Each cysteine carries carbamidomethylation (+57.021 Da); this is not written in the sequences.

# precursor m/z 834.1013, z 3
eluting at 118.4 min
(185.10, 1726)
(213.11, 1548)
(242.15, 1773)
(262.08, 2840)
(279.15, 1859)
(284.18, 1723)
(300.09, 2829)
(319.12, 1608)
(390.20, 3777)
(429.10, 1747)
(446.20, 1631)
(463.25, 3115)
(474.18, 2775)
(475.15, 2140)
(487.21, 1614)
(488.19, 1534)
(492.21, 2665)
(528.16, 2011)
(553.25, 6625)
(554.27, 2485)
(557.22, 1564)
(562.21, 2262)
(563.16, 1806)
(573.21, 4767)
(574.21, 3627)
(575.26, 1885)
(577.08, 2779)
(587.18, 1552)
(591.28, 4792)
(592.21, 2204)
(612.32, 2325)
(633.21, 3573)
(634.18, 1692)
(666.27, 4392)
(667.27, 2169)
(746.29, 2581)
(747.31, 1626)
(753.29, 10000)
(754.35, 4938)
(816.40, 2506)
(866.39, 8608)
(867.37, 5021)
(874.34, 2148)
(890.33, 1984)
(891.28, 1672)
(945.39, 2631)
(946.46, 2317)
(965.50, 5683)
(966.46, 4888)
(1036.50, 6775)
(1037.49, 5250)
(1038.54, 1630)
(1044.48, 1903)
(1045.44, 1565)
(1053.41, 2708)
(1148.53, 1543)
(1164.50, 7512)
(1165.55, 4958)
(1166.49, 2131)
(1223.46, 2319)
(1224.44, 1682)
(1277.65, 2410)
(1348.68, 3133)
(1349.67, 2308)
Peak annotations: y3 +SGR 319.12, y4 +A 390.20, y5 +Y 553.25, y6 +L 666.27, y7 +S 753.29, y8 +L 866.39, y9 +V 965.50, y10 +A 1036.50, y11 +Q 1164.50, y12 +I 1277.65, y13 +A 1348.68, b4 492.21, b5 +V 591.28, b8 +PAM 890.33, b9 +Y 1053.41, b11 +VA 1223.46, b11²⁺ 612.32, b16²⁺ 874.34, b2-H2O 213.11, b4-H2O 474.18, b5-H2O 573.21, y5 isotope 554.27, b5 isotope 592.21, y6 isotope 667.27, y7 isotope 754.35, y8 isotope 867.37, y10 isotope 1037.49, y11 isotope 1165.55, b11 isotope 1224.44, y13 isotope 1349.67
Candidates:
- ETFNVPAMYVAIQAVLSLYASGR (99%)
Chemical formula: C114H178N28O33S
Theoretical neutral mass: 2499.2832 Da
Mass error: -0.4 ppm
Matched intensity: 62%
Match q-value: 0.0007
Measured neutral mass: 2499.282 Da
Specificity: one end was not made by the enzyme

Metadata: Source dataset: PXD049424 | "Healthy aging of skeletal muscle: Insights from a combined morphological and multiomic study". The sample was sourced from Homo sapiens. The proteins had been digested by trypsin. The mass spectrometer used was Orbitrap Fusion Lumos, with HCD as the fragmentation method. Low-resolution MS/MS; allow 0.5 m/z on fragment masses.